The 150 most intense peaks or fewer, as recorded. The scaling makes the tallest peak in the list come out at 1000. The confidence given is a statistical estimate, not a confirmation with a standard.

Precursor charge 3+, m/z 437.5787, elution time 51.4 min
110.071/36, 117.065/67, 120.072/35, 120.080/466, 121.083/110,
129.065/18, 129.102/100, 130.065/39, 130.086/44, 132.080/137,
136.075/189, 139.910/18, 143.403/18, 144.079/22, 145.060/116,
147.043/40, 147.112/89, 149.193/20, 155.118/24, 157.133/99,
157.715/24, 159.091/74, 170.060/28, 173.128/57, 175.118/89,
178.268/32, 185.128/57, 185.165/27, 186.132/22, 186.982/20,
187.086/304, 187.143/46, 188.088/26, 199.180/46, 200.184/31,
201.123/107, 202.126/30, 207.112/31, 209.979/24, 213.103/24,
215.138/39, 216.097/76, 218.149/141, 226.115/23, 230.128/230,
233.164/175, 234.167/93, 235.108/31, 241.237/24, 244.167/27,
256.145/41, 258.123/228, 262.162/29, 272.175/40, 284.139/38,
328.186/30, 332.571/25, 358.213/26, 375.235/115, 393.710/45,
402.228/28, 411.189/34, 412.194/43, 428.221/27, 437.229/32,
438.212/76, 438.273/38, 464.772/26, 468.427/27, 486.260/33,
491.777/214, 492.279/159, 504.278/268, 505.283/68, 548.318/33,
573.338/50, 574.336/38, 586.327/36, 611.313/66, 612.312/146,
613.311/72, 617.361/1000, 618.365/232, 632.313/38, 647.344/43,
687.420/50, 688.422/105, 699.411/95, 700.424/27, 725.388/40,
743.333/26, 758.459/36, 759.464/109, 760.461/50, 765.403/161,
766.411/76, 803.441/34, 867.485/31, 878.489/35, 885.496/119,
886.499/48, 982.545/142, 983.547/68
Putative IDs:
- SGALPWLRPDAK (0.99)
Formula: C60H95N17O16; Mass error: +0.0 ppm; Share of listed intensity explained: 27%; Bonds covered: 8 of 11; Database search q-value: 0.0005; Measured neutral mass: 1309.714 Da
Assignments: 117.065 a2+ | 129.102 y1-H2O+ | 130.086 y1-NH3+ | 145.060 b2+ | 147.112 y1+ | 159.091 immonium W | 201.123 y2-NH3+ | 202.126 y2-NH3+ iso1 | 216.097 b3+ | 218.149 y2+ | 491.777 y8++ | 492.279 y8++ iso1 | 548.318 y9++ | 586.327 y5+ | 612.312 b6+ | 613.311 b6+ iso1 | 699.411 y6+ | 765.403 int(PWLRPD) | 766.411 int(PWLRPD) iso1 | 867.485 y7-H2O+ | 885.496 y7+ | 886.499 y7+ iso1 | 982.545 y8+ | 983.547 y8+ iso1

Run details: The enzyme used for digestion was trypsin. Instrument = LTQ Orbitrap; fragmentation = HCD.